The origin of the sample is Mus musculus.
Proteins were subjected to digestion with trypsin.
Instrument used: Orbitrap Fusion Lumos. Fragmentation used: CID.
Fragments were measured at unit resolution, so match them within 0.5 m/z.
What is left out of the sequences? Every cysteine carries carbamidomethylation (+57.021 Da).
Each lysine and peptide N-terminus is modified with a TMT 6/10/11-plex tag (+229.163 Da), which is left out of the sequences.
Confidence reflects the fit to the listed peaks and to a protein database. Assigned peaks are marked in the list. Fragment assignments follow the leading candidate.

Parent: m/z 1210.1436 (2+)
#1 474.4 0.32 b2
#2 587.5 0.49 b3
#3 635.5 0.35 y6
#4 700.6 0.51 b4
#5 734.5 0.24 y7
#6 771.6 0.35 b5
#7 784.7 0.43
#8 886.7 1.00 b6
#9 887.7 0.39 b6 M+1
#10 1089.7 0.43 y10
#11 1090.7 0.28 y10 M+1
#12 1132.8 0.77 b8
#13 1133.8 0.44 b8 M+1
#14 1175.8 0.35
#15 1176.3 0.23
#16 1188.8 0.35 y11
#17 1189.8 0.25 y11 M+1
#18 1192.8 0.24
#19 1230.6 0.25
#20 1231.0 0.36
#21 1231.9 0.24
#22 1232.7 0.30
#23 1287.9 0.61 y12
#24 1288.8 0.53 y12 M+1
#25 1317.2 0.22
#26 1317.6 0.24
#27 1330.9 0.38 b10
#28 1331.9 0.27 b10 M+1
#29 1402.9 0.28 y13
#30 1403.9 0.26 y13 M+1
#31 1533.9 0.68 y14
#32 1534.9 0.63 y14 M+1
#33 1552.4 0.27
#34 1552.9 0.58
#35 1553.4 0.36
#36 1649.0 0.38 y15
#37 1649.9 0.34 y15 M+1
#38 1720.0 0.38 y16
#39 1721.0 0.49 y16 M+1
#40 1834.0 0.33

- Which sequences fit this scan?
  {"MLLLADMDVVNQLVAGGQFR": "90%"}